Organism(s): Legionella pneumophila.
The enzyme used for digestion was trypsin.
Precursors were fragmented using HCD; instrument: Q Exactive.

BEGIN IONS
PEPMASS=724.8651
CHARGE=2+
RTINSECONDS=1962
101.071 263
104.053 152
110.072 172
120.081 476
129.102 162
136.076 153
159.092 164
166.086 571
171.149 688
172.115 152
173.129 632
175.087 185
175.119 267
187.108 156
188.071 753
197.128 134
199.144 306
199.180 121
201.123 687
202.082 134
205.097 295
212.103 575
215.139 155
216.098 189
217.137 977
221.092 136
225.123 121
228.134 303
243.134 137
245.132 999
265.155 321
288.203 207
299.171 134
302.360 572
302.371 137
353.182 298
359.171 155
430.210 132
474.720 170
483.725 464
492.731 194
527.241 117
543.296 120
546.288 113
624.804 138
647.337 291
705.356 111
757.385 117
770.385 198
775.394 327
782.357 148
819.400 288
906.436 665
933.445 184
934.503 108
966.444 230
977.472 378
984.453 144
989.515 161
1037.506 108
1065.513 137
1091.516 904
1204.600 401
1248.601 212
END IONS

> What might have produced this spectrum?
MLINAMQTEEIR (confidence 99%)

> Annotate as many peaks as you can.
[(245.132, "b2"), (217.137, "a2"), (1091.516, "y9"), (906.436, "y7"), (1204.600, "y10"), (977.472, "y8"), (775.394, "y6"), (647.337, "y5"), (175.119, "y1"), (101.071, "imm Q"), (288.203, "y2"), (104.053, "imm M"), (299.171, "internal-INA"), (430.210, "internal-INAM"), (543.296, "b5"), (757.385, "y6-H2O"), (546.288, "y4")]

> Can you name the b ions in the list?
b2 and b5.

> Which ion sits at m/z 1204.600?
The peak at m/z 1204.600 comes from y10, that is, the last 10 residues (INAMQTEEIR), charge 1+.